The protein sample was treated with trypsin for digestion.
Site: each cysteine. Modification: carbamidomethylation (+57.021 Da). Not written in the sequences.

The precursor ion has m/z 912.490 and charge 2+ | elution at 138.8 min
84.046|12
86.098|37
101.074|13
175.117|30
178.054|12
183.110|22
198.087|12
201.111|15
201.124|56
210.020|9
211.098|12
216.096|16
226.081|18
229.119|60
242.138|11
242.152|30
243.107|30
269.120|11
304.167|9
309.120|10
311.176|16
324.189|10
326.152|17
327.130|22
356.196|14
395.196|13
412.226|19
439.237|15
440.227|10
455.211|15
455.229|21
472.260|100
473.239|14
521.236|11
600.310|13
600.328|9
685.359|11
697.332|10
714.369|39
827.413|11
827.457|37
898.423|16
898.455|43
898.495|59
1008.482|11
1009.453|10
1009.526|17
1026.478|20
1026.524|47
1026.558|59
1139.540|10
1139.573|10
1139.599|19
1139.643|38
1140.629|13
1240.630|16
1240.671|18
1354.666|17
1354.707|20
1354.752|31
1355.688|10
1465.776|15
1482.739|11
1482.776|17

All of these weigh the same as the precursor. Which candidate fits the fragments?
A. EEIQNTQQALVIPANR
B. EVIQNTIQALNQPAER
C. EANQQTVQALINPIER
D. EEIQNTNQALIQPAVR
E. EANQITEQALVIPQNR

B (EVIQNTIQALNQPAER). For the b and y ions, the match counts are 1 for A, 14 for B, 2 for C, 1 for D and 1 for E.

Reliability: 99%
Ions assigned: 84.046 imm. E-H2O | 86.098 imm. L/I | 101.074 imm. Q | 175.117 y1+ | 198.087 internal-NT-H2O | 201.124 a2+ | 216.096 internal-NT | 229.119 b2+ | 242.152 internal-IQ | 243.107 internal-QN | 304.167 y2+ | 324.189 b3-H2O+ | 356.196 internal-IQN | 455.229 y4-NH3+ | 472.260 y4+ | 600.310 y5+ | 685.359 b6+ | 697.332 y6-NH3+ | 714.369 y6+ | 827.457 y7+ | 898.455 y8+ | 1008.482 y9-H2O+ | 1009.526 y9-NH3+ | 1026.524 y9+ | 1139.599 y10+ | 1240.671 y11+ | 1354.707 y12+ | 1355.688 y12+ 13C | 1465.776 y13-NH3+ | 1482.776 y13+